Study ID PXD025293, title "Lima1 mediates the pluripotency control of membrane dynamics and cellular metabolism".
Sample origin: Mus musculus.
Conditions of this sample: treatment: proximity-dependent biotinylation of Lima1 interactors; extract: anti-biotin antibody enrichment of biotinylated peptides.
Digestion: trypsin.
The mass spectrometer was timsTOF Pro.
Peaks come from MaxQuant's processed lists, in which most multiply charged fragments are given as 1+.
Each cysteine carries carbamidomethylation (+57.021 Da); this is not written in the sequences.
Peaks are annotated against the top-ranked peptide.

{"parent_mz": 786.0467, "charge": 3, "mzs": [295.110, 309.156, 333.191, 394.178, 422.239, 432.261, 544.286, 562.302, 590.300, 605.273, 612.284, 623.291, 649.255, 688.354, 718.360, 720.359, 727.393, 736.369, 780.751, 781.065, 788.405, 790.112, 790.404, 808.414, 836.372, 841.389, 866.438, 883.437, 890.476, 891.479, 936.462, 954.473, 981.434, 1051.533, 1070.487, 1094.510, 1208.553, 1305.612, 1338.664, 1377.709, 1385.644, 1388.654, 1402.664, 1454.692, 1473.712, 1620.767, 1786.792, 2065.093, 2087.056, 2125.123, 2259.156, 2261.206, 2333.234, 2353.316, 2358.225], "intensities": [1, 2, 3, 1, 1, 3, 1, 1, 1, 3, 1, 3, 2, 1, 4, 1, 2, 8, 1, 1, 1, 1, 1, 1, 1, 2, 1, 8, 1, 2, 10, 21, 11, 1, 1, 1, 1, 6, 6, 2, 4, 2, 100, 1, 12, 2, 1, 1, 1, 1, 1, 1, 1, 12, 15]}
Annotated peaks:
333.19 → y2
432.26 → y3
981.43 → y8
1094.51 → y9
1208.55 → y10
1305.61 → y11
1402.66 → y12
1473.71 → y13
1620.77 → y14
295.11 → b2
394.18 → b3
736.37 → b6
883.44 → b7
954.47 → b8
1051.53 → b9
1338.66 → y12-CH4SO
1385.64 → y12-NH3
605.27 → b5-H2O
718.36 → b6-H2O
890.48 → b8-CH4SO
936.46 → b8-H2O
309.16 → PPN internal
422.24 → PPNI internal
Sequences that fit:
1. FM[Oxidation]VQTIFAPPNISDM[Oxidation]EAVWK (99%)
Monoisotopic mass: 2355.1279 Da
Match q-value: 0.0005
Protein: Vesicle-associated membrane protein-associated protein A (Vapa, Q9WV55)
Observed mass: 2355.118 Da